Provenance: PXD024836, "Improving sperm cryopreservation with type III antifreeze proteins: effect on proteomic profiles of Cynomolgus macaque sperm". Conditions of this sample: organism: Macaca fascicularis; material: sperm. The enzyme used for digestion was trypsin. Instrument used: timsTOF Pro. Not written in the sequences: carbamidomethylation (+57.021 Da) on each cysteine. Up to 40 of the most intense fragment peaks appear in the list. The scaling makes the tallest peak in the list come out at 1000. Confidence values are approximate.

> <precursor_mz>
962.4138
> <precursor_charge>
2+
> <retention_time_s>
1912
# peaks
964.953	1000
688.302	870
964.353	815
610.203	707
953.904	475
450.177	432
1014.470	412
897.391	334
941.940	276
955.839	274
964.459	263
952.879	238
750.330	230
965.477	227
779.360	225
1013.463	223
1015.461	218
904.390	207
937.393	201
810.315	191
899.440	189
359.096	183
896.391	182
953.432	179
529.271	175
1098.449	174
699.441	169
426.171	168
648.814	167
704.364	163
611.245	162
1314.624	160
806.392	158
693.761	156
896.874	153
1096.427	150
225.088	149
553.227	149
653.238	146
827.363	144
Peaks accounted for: 450.177: y4, 610.203: y5 +C, 810.315: y7 +SL, 688.302: b5, 1013.463: b8 +PLD, 1314.624: b11 +TSL, 896.391: b15^2+, 896.874: y15-18^2+, 648.814: b11-18^2+, 953.904: p-17^2+
Call: LREECPLDTSLCTDTN - 85%; alternatively something unlisted - 15%
Mods: only the fixed ones
Theoretical neutral mass: 1922.8350 Da
Precursor mass error: -11.4 ppm
Intensity explained: 32%
Bonds covered: 6 of 15
Neutral mass: 1922.813 Da
Order not fixed by the main ion series: L1-C5, P6-D8, S10-L11, T13-T15